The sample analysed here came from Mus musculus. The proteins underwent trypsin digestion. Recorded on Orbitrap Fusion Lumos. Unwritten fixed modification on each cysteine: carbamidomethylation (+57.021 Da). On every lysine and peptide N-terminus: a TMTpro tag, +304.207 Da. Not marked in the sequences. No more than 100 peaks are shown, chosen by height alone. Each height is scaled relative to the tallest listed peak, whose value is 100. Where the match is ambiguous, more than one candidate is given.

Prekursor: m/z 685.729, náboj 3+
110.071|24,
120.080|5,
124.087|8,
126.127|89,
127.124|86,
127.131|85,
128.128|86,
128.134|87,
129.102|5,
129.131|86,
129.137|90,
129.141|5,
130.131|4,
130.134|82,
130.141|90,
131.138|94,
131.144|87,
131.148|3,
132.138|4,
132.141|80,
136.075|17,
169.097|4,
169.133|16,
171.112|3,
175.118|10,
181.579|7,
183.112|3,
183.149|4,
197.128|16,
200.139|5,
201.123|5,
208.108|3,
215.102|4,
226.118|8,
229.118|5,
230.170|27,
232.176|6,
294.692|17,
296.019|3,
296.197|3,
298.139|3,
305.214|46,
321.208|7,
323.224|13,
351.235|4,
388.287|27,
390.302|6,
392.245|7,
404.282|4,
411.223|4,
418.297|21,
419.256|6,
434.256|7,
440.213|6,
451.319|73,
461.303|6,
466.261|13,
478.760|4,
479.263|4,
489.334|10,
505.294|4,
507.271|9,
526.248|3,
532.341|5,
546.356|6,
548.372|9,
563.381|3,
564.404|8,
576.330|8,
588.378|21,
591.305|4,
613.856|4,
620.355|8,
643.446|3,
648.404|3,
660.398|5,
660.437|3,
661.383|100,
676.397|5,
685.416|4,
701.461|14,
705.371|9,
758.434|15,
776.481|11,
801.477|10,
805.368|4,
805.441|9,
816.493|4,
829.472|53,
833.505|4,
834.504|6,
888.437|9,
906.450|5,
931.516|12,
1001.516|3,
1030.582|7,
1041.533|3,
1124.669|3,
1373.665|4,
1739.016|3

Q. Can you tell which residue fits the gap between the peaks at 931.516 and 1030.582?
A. Delta = 99.066; match: valine (V) (residue mass 99.068).

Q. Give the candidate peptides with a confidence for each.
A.
- LAGDPAPVVN[Deamidated]DIHK (very high)

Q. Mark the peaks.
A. 451.319 = y(1), 588.378 = y(2), 294.692 = y(2) 2+, 701.461 = y(3), 351.235 = y(3) 2+, 816.493 = y(4), 931.516 = y(5), 466.261 = y(5) 2+, 1030.582 = y(6), 613.856 = y(8) 2+, 418.297 = b(1), 489.334 = b(2), 546.356 = b(3), 661.383 = b(4), 758.434 = b(5), 829.472 = b(6), 1124.669 = b(9), 390.302 = a(1), 801.477 = a(6), 169.097 = int. PA, 169.133 = int. PV-CO, 197.128 = int. PV, 201.123 = int. DI-CO, 215.102 = int. VN[Deamidated], 229.118 = int. DI, 296.197 = int. PVV, 411.223 = int. PVVN[Deamidated], 526.248 = int. PVVN[Deamidated]D, 110.071 = Imm-H, 305.214 = cleaved tag, 126.127 = tag reporter, 127.124 = tag reporter, 127.131 = tag reporter, 128.128 = tag reporter, 128.134 = tag reporter, 129.131 = tag reporter, 129.137 = tag reporter, 129.141 = tag reporter, 130.131 = tag reporter, 130.134 = tag reporter, 130.141 = tag reporter, 131.138 = tag reporter, 131.144 = tag reporter, 131.148 = tag reporter, 132.138 = tag reporter, 132.141 = tag reporter

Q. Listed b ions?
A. b1, b2, b3, b4, b5, b6 and b9.

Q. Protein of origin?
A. Dystroglycan 1 (Dag1, Q62165), residues 610 to 623; the same sequence is also encoded elsewhere (other genes: 1).